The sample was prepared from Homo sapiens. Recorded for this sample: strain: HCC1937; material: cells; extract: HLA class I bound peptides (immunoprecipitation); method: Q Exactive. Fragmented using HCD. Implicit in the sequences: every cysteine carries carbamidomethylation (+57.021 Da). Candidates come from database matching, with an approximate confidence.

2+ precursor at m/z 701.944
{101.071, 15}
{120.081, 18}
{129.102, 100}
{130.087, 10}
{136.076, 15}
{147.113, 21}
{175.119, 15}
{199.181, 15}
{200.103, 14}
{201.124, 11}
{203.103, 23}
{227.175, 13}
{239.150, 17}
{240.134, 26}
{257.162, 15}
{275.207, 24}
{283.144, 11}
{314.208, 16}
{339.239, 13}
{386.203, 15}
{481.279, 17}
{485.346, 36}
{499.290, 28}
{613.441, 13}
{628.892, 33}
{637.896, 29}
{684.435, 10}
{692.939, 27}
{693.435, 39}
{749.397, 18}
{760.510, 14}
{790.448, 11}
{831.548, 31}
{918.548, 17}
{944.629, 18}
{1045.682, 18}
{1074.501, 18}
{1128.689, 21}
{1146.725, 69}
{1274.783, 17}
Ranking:
1. KQTTLAFKPIKK | firm, 99%
Chemical formula: C66H115N17O16
Share of listed intensity explained: 79%
Protein match: DNA topoisomerase 2-alpha (TOP2A, P11388)
Position in protein: 1276-1287
Protein's organism: Homo sapiens
Observed mass: 1401.873 Da
Residues whose order the peaks leave open: P9-I10
Annotated peaks: imm. Q 101.071; imm. F 120.081; y1-H2O 129.102; y1-NH3 130.087; y1 147.113; int(TT) 203.103; b2-H2O 239.150; b2-NH3 240.134; b2 257.162; y2 275.207; int(KPI) 339.239; y4 485.346; b9-H2O²⁺ 499.290; y5 613.441; b11²⁺ 628.892; y11²⁺ 637.896; precursor-H2O²⁺ 692.939; precursor-NH3²⁺ 693.435; y6 760.510; b7 790.448; y7 831.548; b8 918.548; y8 944.629; y9 1045.682; b10 1128.689; y10 1146.725; y11 1274.783